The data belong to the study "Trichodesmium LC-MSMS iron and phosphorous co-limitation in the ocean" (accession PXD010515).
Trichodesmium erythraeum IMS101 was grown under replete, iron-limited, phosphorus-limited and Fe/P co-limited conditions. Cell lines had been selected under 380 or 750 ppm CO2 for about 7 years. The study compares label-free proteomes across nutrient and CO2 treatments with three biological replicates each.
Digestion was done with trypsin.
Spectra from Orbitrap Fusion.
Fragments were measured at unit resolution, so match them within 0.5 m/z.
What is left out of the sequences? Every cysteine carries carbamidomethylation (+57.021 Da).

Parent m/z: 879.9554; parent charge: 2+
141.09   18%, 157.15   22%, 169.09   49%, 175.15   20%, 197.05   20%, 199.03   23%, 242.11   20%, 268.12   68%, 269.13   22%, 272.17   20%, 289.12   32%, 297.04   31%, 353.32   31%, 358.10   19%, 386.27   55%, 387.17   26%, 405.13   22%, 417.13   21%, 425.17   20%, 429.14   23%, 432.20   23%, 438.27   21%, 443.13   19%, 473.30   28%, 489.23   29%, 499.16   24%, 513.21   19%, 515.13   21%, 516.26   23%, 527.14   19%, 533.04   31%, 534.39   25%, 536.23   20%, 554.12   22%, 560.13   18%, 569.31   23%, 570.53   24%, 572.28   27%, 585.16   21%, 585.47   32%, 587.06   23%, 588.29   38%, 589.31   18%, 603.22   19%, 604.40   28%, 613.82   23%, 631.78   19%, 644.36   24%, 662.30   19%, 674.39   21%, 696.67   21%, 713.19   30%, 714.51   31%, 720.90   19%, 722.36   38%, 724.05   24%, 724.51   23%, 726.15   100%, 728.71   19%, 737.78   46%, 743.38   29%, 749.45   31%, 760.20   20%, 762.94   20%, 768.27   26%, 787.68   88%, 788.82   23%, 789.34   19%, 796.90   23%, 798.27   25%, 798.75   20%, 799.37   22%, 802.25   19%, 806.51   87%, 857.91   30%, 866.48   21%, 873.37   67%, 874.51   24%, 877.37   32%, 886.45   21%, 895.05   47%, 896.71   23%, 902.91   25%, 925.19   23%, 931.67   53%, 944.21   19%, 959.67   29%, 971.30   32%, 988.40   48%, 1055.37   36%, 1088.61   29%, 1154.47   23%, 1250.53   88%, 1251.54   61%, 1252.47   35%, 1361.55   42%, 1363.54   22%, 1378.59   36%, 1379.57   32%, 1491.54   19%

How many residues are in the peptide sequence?
Residues: 16.

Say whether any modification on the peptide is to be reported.
No, there is none to report.

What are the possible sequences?
APVIQYVDAEALAENR
Confidence: 99%

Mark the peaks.
a2+	141.09
b2+	169.09
y1+	175.15
b3+	268.12
y2+	289.12
y4+	489.23
a6+	644.36
a7+	743.38
y7+	802.25
y8+	873.37
y8+ iso1	874.51
b8+	886.45
y9+	988.40
y11+	1250.53
y11+ iso1	1251.54
y12+	1378.59
y12+ iso1	1379.57
y13+	1491.54

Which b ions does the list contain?
b2, b3 and b8.

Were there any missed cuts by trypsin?
There are none.

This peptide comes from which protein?
AMP-dependent synthetase and ligase (Tery_3181, Q10ZL8), residues 344 to 359.

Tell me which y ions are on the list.
y1, y2, y4, y7, y8, y9, y11, y12 and y13.